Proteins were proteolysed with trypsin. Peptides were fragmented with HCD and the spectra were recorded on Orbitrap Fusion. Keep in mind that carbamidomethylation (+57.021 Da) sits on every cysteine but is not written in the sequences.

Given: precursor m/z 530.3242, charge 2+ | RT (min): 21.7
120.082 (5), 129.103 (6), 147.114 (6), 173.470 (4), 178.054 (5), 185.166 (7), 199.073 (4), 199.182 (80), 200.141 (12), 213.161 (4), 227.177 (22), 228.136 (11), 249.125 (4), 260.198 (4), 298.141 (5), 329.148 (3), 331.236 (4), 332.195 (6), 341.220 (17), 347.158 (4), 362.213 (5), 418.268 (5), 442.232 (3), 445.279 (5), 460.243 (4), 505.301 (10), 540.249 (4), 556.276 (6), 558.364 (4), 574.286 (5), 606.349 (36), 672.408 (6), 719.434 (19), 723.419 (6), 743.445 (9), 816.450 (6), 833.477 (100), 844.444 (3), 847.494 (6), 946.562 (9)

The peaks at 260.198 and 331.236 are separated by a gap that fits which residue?
A residue mass of 71.037, that of alanine (A), matches the observed gap of 71.038.

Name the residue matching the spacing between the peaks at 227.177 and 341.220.
The match is asparagine (N): gap 114.043, residue mass 114.043.

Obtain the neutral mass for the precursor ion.
Neutral mass = 2 × (m/z − 1.00728) = 1058.634 Da.

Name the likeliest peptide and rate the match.
LINITSSAIK
Probability correct: 0.99

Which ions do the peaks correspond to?
y_1-H2O = 129.10; y_1 = 147.11; a_2 = 199.18; internal IN-CO = 200.14; b_2 = 227.18; internal IN = 228.14; y_2 = 260.20; y_3 = 331.24; b_3 = 341.22; internal TSSA = 347.16; y_4 = 418.27; y_5 = 505.30; y_6 = 606.35; y_7 = 719.43; y_8-NH3 = 816.45; y_8 = 833.48; y_9 = 946.56

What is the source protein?
Asl1-like glycosyl hydrolase catalytic domain-containing protein (KsCSTR_38890, Q1PUP1, Kuenenia stuttgartiensis), residues 265 to 274; number of other genes with the same peptide: 1.

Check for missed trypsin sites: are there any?
None were missed.

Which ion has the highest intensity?
Ion: y_8. m/z: 833.477. Corresponds to the last 8 residues (NITSSAIK), charge 1+.

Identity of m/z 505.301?
The peak at m/z 505.301 is assigned to y_5, which represents the last 5 residues (SSAIK), charge 1+.